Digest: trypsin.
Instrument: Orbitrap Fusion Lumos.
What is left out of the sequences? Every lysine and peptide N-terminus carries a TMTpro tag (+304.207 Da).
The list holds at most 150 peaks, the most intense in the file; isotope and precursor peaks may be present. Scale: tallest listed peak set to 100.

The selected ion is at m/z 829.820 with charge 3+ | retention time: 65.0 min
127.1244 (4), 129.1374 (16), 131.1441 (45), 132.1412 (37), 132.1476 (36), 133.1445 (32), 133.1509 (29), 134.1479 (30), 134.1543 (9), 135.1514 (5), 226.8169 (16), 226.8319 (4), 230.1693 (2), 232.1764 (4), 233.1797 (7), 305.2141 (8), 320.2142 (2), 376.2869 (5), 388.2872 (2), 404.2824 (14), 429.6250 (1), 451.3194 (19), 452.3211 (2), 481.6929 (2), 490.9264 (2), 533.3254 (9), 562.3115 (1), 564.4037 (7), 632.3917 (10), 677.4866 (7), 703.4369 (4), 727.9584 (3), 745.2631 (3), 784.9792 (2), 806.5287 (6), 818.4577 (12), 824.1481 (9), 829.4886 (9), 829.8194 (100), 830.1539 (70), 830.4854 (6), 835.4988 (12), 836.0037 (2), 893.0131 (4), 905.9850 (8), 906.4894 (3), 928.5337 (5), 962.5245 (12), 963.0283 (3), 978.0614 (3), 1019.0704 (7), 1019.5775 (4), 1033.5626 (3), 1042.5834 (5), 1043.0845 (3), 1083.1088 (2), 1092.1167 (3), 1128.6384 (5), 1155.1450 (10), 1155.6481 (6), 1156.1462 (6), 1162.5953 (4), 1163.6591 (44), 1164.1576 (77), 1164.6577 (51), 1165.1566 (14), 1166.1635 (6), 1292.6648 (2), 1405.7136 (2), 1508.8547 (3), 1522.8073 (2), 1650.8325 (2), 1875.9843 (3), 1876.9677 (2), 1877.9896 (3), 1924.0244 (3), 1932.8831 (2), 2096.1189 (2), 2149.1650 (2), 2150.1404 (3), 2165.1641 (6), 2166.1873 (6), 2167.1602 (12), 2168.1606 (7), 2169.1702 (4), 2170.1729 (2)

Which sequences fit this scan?
VEVADTNESKELLK (99%)

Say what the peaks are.
  127.1244 tag reporter
  129.1374 tag reporter
  131.1441 tag reporter
  132.1412 tag reporter
  132.1476 tag reporter
  133.1445 tag reporter
  133.1509 tag reporter
  134.1479 tag reporter
  134.1543 tag reporter
  135.1514 tag reporter
  305.2141 whole tag
  376.2869 a1
  404.2824 b1
  451.3194 y1
  452.3211 y1 M+1
  533.3254 b2
  564.4037 y2
  632.3917 b3
  677.4866 y3
  703.4369 b4
  727.9584 y7^2
  784.9792 y8^2
  806.5287 y4
  818.4577 b5
  824.1481 parent-NH3^3
  829.8194 parent^3
  830.1539 parent^3 M+1
  830.4854 parent^3 M+2
  835.4988 y9^2
  836.0037 y9^2 M+1
  893.0131 y10^2
  905.9850 b11^2
  906.4894 b11^2 M+1
  928.5337 y11^2
  962.5245 b12^2
  963.0283 b12^2 M+1
  978.0614 y12^2
  1019.0704 b13^2
  1019.5775 b13^2 M+1
  1042.5834 y13^2
  1043.0845 y13^2 M+1
  1162.5953 b8